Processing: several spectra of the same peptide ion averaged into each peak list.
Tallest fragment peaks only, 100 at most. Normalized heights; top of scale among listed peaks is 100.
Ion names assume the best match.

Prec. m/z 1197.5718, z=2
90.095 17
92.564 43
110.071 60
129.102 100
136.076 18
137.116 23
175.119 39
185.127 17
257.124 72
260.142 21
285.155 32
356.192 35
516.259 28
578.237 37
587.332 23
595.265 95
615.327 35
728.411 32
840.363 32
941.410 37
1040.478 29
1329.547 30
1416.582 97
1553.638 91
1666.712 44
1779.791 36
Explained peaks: y1 +R (175.119); y5 (595.265); y8 +SGT (840.363); y9 +T (941.410); y10 +V (1040.478); y12 +C[Carbamidomethyl]E (1329.547); y13 +S (1416.582); y14 +H (1553.638); y15 +L (1666.712); y16 +L (1779.791); b2 +MK (260.142); b5 +ANA (516.259); b6 +V (615.327); b7 +L (728.411); y5-NH3 (578.237); a6 (587.332); internal ANA (257.124); internal NAV (285.155); internal ANAV (356.192); imm H (110.071); imm Y (136.076)
Rank 1: MKANAVLLHSC[Carbamidomethyl]EVTSGTPGCYR
Estimated confidence: confident
Mods: carbamidomethylation on C11
Molecular formula: C100H164N30O32S3
Bond coverage: 12 of 21
Organism: Escherichia coli

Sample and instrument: Organism: Escherichia coli. Fragmentation was carried out by HCD.